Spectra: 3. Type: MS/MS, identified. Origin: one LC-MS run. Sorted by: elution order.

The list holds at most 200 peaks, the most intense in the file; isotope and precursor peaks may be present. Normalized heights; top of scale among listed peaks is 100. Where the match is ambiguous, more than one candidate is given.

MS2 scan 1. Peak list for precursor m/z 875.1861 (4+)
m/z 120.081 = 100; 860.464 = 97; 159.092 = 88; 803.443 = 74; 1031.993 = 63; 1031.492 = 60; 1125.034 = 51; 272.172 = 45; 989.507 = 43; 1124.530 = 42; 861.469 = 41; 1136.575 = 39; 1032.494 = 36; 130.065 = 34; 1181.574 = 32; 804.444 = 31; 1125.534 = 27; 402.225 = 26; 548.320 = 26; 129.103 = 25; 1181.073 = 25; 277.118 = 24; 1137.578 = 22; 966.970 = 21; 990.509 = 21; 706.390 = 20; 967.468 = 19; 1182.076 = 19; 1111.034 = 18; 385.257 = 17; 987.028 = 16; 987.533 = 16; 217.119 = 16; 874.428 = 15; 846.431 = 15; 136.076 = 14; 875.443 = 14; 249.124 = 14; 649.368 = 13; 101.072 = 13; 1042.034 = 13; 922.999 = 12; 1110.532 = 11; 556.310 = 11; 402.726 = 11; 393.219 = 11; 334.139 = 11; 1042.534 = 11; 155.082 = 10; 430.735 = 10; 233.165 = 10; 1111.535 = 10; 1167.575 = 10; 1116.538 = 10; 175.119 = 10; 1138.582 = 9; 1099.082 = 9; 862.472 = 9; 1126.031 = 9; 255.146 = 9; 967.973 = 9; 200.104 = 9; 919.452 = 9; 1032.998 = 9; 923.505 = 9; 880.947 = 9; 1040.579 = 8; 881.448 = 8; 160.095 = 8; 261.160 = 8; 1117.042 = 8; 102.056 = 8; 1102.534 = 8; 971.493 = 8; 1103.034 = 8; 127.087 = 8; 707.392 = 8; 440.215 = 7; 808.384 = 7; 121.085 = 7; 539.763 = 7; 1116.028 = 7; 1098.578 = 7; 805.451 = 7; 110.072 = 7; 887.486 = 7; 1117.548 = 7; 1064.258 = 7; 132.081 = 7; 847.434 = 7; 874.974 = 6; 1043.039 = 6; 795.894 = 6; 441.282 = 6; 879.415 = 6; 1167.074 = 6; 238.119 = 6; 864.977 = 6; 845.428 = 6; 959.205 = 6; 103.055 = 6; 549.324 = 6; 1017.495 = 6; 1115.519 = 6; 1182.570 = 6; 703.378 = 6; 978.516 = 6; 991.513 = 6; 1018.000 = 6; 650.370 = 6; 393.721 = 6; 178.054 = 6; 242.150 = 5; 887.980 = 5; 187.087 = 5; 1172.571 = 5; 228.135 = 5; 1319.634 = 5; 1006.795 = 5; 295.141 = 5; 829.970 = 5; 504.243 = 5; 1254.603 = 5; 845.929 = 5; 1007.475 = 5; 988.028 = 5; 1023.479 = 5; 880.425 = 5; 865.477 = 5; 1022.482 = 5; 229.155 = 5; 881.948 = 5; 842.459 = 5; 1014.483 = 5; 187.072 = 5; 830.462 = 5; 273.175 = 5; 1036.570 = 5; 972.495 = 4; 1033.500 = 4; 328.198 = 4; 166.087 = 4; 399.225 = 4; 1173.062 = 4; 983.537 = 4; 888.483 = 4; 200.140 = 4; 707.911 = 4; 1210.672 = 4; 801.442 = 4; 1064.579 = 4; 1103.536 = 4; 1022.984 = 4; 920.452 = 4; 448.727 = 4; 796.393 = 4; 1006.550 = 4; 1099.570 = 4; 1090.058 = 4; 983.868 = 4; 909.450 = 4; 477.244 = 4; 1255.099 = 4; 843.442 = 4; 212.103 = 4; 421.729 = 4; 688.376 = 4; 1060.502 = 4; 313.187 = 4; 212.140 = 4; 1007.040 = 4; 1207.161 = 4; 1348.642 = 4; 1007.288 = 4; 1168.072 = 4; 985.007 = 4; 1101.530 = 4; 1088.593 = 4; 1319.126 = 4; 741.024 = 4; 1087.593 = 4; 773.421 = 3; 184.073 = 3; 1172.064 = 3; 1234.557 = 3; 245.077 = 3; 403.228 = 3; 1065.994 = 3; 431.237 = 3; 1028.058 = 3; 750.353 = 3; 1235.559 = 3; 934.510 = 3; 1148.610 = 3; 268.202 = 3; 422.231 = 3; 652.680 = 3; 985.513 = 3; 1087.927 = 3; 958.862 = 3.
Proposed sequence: KAQLDFTDEADVTRVAGDEWLFEGPGTYLPR isolated at M+1
Match probability: 99%
Mods: none; Monoisotopic mass: 3495.6947 Da; Explained intensity: 73%; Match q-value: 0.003; Neutral mass: 3496.715 Da (M+1 peak)
Explained peaks: {"101.072": "Q immonium", "102.056": "E immonium", "120.081": "F immonium", "121.085": "F immonium M+1", "127.087": "int GP-CO", "136.076": "Y immonium", "155.082": "int GP", "159.092": "W immonium", "160.095": "W immonium M+1", "175.119": "y1", "187.072": "int AD", "200.104": "int AQ", "200.140": "b2", "212.103": "int GPG", "212.140": "b4-H2O^2+", "228.135": "int VAG", "233.165": "int LF-CO", "242.150": "int QL", "245.077": "int DE", "249.124": "int FT", "255.146": "y2-NH3", "261.160": "int LF", "272.172": "y2", "273.175": "y2 M+1", "277.118": "int FE", "313.187": "int AQL", "328.198": "b3", "334.139": "int FEG", "385.257": "y3", "393.219": "y7-H2O^2+", "393.721": "y7-H2O^2+ M+1", "402.225": "y7^2+", "402.726": "y7^2+ M+1", "403.228": "y7^2+ M+2", "421.729": "y8-H2O^2+", "422.231": "y8-H2O^2+ M+1", "430.735": "y8^2+", "431.237": "y8^2+ M+1", "441.282": "b4", "504.243": "int QLDF", "548.320": "y4", "549.324": "y4 M+1", "556.310": "b5", "649.368": "y5", "650.370": "y5 M+1", "688.376": "y6-H2O", "703.378": "b6", "706.390": "y6", "707.392": "y6 M+1", "795.894": "b14^2+", "796.393": "b14^2+ M+1", "803.443": "y7", "804.444": "y7 M+1", "805.451": "y7 M+2", "842.459": "y8-H2O", "843.442": "y8-NH3", "845.428": "b15^2+", "845.929": "b15^2+ M+1", "860.464": "y8", "861.469": "y8 M+1", "862.472": "y8 M+2", "880.947": "b16^2+", "881.448": "b16^2+ M+1", "881.948": "b16^2+ M+2", "909.450": "b17^2+", "919.452": "b8", "920.452": "b8 M+1", "966.970": "b18^2+", "967.468": "b18^2+ M+1", "967.973": "b18^2+ M+2", "971.493": "y9-H2O", "972.495": "y9-H2O M+1", "989.507": "y9", "990.509": "y9 M+1", "991.513": "y9 M+2", "1022.482": "b19-H2O^2+", "1022.984": "b19-H2O^2+ M+1", "1023.479": "b19-H2O^2+ M+2", "1031.492": "b19^2+", "1031.993": "b19^2+ M+1", "1032.494": "b19^2+ M+2", "1032.998": "b19^2+ M+3", "1101.530": "b10-H2O", "1102.534": "b10-H2O M+1", "1103.536": "b10-H2O M+2", "1115.519": "b20-H2O^2+", "1116.028": "b20-H2O^2+ M+1", "1116.538": "b20-H2O^2+ M+2", "1117.042": "b20-H2O^2+ M+3", "1124.530": "b20^2+", "1125.034": "b20^2+ M+1", "1125.534": "b20^2+ M+2", "1126.031": "b20^2+ M+3", "1136.575": "y10", "1137.578": "y10 M+1", "1138.582": "y10 M+2", "1172.064": "b21-H2O^2+", "1172.571": "b21-NH3^2+", "1181.073": "b21^2+", "1181.574": "b21^2+ M+1", "1182.076": "b21^2+ M+2", "1182.570": "b21^2+ M+3", "1234.557": "b11", "1235.559": "b11 M+1", "1254.603": "b22^2+", "1255.099": "b22^2+ M+1", "1319.126": "b23^2+", "1319.634": "b23^2+ M+1"}

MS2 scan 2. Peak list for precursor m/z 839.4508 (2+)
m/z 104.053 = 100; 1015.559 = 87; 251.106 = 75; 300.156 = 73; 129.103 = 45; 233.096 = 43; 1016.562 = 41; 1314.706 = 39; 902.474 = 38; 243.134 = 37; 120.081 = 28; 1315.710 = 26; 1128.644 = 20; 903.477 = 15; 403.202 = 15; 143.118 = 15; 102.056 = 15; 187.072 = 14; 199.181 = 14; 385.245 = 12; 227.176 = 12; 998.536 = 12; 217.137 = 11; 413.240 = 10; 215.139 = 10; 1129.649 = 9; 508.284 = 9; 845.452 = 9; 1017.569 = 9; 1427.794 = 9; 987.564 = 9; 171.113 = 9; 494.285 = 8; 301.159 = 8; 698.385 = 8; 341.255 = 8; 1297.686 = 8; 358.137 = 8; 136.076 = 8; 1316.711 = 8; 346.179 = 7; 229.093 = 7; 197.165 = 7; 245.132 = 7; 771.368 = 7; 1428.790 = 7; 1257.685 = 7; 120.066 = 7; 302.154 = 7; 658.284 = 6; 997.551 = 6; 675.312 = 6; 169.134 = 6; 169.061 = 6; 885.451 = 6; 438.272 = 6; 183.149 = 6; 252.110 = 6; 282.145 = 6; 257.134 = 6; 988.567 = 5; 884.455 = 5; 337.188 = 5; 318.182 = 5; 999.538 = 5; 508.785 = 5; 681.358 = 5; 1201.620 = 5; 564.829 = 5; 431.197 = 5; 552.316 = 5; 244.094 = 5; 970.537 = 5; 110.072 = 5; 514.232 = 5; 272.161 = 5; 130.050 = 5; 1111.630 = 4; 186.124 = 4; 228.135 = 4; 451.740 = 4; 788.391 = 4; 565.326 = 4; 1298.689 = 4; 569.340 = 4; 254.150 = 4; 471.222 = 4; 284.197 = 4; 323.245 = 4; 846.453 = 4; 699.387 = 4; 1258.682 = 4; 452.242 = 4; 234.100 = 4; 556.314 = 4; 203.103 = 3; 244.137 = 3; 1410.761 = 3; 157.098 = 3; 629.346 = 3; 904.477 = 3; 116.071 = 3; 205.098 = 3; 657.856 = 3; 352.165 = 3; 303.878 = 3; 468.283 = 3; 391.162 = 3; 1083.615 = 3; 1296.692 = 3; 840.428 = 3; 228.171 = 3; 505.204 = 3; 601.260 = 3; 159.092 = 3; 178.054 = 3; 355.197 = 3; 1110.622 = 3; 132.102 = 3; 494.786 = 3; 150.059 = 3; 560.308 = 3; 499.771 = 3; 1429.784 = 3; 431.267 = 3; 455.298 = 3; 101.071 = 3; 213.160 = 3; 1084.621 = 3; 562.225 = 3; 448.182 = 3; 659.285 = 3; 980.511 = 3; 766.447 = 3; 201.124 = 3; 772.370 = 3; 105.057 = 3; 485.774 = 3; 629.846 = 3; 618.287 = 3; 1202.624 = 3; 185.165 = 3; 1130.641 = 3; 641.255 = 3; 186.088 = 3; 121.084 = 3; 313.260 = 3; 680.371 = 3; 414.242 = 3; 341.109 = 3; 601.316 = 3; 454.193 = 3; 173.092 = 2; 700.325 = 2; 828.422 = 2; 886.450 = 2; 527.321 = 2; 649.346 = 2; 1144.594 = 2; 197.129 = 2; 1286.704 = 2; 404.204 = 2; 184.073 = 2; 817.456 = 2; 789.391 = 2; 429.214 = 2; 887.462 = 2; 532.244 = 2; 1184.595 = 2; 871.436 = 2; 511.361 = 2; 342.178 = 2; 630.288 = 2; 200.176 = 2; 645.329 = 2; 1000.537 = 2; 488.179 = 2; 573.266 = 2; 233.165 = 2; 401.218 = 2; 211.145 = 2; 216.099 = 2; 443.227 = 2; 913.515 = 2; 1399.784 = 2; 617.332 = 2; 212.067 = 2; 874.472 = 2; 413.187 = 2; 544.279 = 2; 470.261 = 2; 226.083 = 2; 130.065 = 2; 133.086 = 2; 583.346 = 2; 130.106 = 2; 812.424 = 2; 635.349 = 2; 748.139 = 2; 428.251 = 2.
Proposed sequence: KVINNEFGILEGLMT
Match probability: 99%
Mods: none; Monoisotopic mass: 1676.8807 Da; Explained intensity: 77%; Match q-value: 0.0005; Neutral mass: 1676.887 Da; Cleavage: one end was not made by the enzyme
Explained peaks: {"102.056": "y1-H2O", "104.053": "M immonium", "105.057": "M immonium M+1", "120.066": "y1", "120.081": "F immonium", "121.084": "F immonium M+1", "143.118": "int GI-CO", "169.061": "int EG-H2O", "171.113": "int GI", "185.165": "int VI-CO", "187.072": "int EG", "199.181": "int IL-CO", "200.176": "a2", "205.098": "int FG", "211.145": "b2-NH3", "213.160": "int VI", "215.139": "int LE-CO", "216.099": "int NE-CO", "217.137": "int LM-CO", "226.083": "int NE-H2O", "227.176": "int IL", "228.135": "int IN", "228.171": "b2", "229.093": "int NN", "233.096": "y2-H2O", "234.100": "y2-H2O M+1", "243.134": "int LE", "244.094": "int NE", "244.137": "int LE M+1", "245.132": "int LM", "251.106": "y2", "252.110": "y2 M+1", "282.145": "int LEG-H2O", "284.197": "int GIL", "300.156": "int LEG", "301.159": "int LEG M+1", "302.154": "int GLM", "313.260": "a3", "318.182": "int FGI", "323.245": "b3-H2O", "341.255": "b3", "342.178": "int INN", "346.179": "y3-H2O", "358.137": "int NNE", "391.162": "int NEF", "403.202": "y4-H2O", "404.204": "y4-H2O M+1", "413.240": "int GILE", "414.242": "int GILE M+1", "431.197": "int EGLM", "431.267": "int FGIL", "438.272": "b4-NH3", "443.227": "b8-NH3^2+", "448.182": "int NEFG", "451.740": "b8^2+", "452.242": "b8^2+ M+1", "455.298": "b4", "471.222": "int INNE", "499.771": "b9-NH3^2+", "505.204": "int NNEF", "508.284": "b9^2+", "508.785": "b9^2+ M+1", "532.244": "y5-H2O", "552.316": "b5-NH3", "556.314": "b10-NH3^2+", "564.829": "b10^2+", "565.326": "b10^2+ M+1", "569.340": "b5", "629.346": "b11^2+", "629.846": "b11^2+ M+1", "645.329": "y6-H2O", "649.346": "b12-NH3^2+", "657.856": "b12^2+", "680.371": "b6-H2O", "681.358": "b6-NH3", "698.385": "b6", "699.387": "b6 M+1", "817.456": "a7", "828.422": "b7-NH3", "845.452": "b7", "846.453": "b7 M+1", "885.451": "b8-NH3", "886.450": "b8-NH3 M+1", "902.474": "b8", "903.477": "b8 M+1", "904.477": "b8 M+2", "980.511": "y9", "987.564": "a9", "988.567": "a9 M+1", "997.551": "b9-H2O", "998.536": "b9-NH3", "999.538": "b9-NH3 M+1", "1000.537": "b9-NH3 M+2", "1015.559": "b9", "1016.562": "b9 M+1", "1017.569": "b9 M+2", "1110.622": "b10-H2O", "1128.644": "b10", "1129.649": "b10 M+1", "1257.685": "b11", "1258.682": "b11 M+1", "1286.704": "a12", "1296.692": "b12-H2O", "1297.686": "b12-NH3", "1298.689": "b12-NH3 M+1", "1314.706": "b12", "1315.710": "b12 M+1", "1316.711": "b12 M+2", "1410.761": "b13-NH3", "1427.794": "b13", "1428.790": "b13 M+1", "1429.784": "b13 M+2"}

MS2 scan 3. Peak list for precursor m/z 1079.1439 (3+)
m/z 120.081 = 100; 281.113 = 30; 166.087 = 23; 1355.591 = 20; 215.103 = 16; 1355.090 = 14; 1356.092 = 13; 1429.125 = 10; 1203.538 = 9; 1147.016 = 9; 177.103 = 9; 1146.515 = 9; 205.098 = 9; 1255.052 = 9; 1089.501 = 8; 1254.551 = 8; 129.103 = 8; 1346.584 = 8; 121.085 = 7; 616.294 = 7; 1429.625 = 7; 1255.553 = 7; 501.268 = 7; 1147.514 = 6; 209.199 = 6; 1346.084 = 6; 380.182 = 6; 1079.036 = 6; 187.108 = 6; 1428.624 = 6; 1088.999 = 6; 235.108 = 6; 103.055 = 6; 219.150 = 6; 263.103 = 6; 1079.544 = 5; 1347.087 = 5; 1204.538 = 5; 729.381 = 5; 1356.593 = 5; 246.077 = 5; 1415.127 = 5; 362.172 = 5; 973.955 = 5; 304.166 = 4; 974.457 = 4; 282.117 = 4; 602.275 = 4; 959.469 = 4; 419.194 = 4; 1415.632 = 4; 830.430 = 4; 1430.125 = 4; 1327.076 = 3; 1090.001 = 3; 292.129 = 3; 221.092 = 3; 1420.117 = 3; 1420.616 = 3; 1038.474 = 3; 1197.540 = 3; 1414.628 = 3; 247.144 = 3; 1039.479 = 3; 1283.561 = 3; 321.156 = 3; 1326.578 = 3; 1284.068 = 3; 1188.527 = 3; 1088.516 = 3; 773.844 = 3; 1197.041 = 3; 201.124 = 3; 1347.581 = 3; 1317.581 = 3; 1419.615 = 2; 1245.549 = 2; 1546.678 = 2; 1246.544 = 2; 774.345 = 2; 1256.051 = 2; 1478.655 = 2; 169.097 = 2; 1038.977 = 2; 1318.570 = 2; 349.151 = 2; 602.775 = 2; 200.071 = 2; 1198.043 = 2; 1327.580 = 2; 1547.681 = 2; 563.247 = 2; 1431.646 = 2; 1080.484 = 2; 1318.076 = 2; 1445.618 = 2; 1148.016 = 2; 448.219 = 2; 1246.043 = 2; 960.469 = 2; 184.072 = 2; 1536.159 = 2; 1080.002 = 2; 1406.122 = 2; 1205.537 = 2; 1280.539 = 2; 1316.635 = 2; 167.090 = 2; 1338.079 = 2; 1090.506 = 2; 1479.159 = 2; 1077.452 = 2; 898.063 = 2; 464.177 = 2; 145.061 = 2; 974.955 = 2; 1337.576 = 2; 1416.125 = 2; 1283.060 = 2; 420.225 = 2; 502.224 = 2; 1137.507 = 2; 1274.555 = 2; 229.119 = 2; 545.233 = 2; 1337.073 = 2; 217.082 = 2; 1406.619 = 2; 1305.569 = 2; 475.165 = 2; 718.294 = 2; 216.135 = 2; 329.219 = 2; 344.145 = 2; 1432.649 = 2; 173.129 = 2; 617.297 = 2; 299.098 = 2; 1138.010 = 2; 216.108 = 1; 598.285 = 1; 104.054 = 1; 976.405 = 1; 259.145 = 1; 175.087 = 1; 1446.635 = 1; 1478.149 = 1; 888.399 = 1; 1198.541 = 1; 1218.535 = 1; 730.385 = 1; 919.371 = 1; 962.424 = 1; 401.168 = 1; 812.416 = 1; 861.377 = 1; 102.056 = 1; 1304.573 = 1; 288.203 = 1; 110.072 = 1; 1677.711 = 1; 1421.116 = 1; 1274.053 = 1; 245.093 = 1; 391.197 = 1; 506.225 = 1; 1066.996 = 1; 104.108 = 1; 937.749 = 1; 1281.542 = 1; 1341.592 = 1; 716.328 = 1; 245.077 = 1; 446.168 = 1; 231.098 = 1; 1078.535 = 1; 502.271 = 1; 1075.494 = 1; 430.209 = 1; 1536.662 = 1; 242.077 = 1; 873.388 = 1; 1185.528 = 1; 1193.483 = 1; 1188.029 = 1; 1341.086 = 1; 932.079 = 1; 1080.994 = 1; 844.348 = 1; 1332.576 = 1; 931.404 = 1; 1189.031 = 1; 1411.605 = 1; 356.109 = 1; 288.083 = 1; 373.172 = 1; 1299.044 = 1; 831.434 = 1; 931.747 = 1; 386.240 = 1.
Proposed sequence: KSLGDDLTEEDIDDMIRETDTDGSGFVDF
Match probability: 99%
Mods: none; Monoisotopic mass: 3234.4034 Da; Explained intensity: 82%; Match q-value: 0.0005; Neutral mass: 3234.410 Da; Cleavage: one end was not made by the enzyme
Explained peaks: {"102.056": "E immonium", "104.054": "M immonium", "120.081": "F immonium", "121.085": "F immonium M+1", "145.061": "int GS", "166.087": "y1", "167.090": "y1 M+1", "173.129": "int SL-CO", "177.103": "int GF-CO", "187.108": "int VD-CO", "201.124": "int SL", "205.098": "int GF", "215.103": "int VD", "216.108": "int VD M+1", "216.135": "b2", "217.082": "int TD", "219.150": "int FV-CO", "229.119": "int DL", "231.098": "int TE", "245.077": "int ED", "247.144": "int FV", "263.103": "y2-H2O", "281.113": "y2", "282.117": "y2 M+1", "288.083": "int GDD", "292.129": "int SGF", "304.166": "int GFV", "329.219": "b3", "344.145": "int DDL", "349.151": "int GSGF", "362.172": "y3-H2O", "373.172": "int SLGD", "380.182": "y3", "386.240": "b4", "391.197": "int SGFV", "401.168": "int LGDD", "419.194": "int GFVD", "475.165": "int TEED", "501.268": "b5", "502.224": "int RETD", "502.271": "b5 M+1", "598.285": "b6-H2O", "602.275": "b11^2+", "602.775": "b11^2+ M+1", "616.294": "b6", "617.297": "b6 M+1", "716.328": "b13^2+", "729.381": "b7", "730.385": "b7 M+1", "773.844": "b14^2+", "774.345": "b14^2+ M+1", "812.416": "b8-H2O", "830.430": "b8", "831.434": "b8 M+1", "959.469": "b9", "960.469": "b9 M+1", "973.955": "b17^2+", "974.457": "b17^2+ M+1", "974.955": "b17^2+ M+2", "1038.474": "b18^2+", "1038.977": "b18^2+ M+1", "1039.479": "b18^2+ M+2", "1088.516": "b10", "1088.999": "b19^2+", "1089.501": "b19^2+ M+1", "1090.001": "b19^2+ M+2", "1090.506": "b19^2+ M+3", "1137.507": "b20-H2O^2+", "1138.010": "b20-H2O^2+ M+1", "1146.515": "b20^2+", "1147.016": "b20^2+ M+1", "1147.514": "b20^2+ M+2", "1148.016": "b20^2+ M+3", "1185.528": "b11-H2O", "1188.029": "b21-H2O^2+", "1188.527": "b21-NH3^2+", "1189.031": "b21-NH3^2+ M+1", "1197.041": "b21^2+", "1197.540": "b21^2+ M+1", "1198.043": "b21^2+ M+2", "1198.541": "b21^2+ M+3", "1203.538": "b11", "1204.538": "b11 M+1", "1205.537": "b11 M+2", "1245.549": "b22-H2O^2+", "1246.043": "b22-H2O^2+ M+1", "1246.544": "b22-H2O^2+ M+2", "1254.551": "b22^2+", "1255.052": "b22^2+ M+1", "1255.553": "b22^2+ M+2", "1256.051": "b22^2+ M+3", "1274.053": "b23-H2O^2+", "1274.555": "b23-H2O^2+ M+1", "1283.060": "b23^2+", "1283.561": "b23^2+ M+1", "1284.068": "b23^2+ M+2", "1317.581": "b24-H2O^2+", "1318.076": "b24-H2O^2+ M+1", "1318.570": "b24-H2O^2+ M+2", "1326.578": "b24^2+", "1327.076": "b24^2+ M+1", "1327.580": "b24^2+ M+2", "1346.084": "b25-H2O^2+", "1346.584": "b25-H2O^2+ M+1", "1347.087": "b25-H2O^2+ M+2", "1347.581": "b25-H2O^2+ M+3", "1355.090": "b25^2+", "1355.591": "b25^2+ M+1", "1356.092": "b25^2+ M+2", "1356.593": "b25^2+ M+3", "1414.628": "b13-NH3", "1415.632": "b13-NH3 M+1", "1419.615": "b26-H2O^2+", "1420.117": "b26-H2O^2+ M+1", "1420.616": "b26-H2O^2+ M+2", "1421.116": "b26-H2O^2+ M+3", "1428.624": "b26^2+", "1429.125": "b26^2+ M+1", "1429.625": "b26^2+ M+2", "1430.125": "b26^2+ M+3", "1431.646": "b13", "1432.649": "b13 M+1", "1445.618": "y13", "1478.149": "b27^2+", "1478.655": "b27^2+ M+1", "1479.159": "b27^2+ M+2", "1546.678": "b14", "1547.681": "b14 M+1", "1677.711": "b15"}

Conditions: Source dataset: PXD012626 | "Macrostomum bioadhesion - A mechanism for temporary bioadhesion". Source species: Macrostomum lignano. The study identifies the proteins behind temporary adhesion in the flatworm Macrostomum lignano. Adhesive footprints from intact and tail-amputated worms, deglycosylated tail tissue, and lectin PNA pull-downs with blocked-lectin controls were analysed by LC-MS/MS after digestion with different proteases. Experimental condition: strain: DV1; material: tail tissue; extract: deglycosylated. Protease used: Lys-N. Fragmentation was carried out by HCD, with Q Exactive as the instrument.